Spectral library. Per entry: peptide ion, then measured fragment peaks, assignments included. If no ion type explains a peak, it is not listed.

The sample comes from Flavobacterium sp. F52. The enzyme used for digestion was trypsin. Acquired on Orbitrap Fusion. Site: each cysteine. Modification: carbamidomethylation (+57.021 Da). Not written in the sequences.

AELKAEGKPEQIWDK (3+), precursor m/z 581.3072
314.170 20 b3
448.216 17 y3
458.229 100 y7^2
468.241 15 int. PEQI
476.918 18 y12^3
495.283 11 b5-H2O
513.299 27 b5
514.615 51 y13^3
527.276 20 b10^2
550.786 28 y9^2
575.630 35 p-NH3^3
641.818 17 y11-H2O^2
642.343 20 b6
647.848 15 b12^2
650.831 63 y11^2
654.319 18 int. PEQIW
672.339 13 y5-NH3
689.361 27 y5
699.358 18 b7
714.871 89 y12^2
769.350 11 int. PEQIWD
771.415 58 y13^2
798.403 34 b14^2
809.449 17 b8-H2O
818.402 22 y6
827.459 30 b8
915.451 64 y7
Confidence: 0.99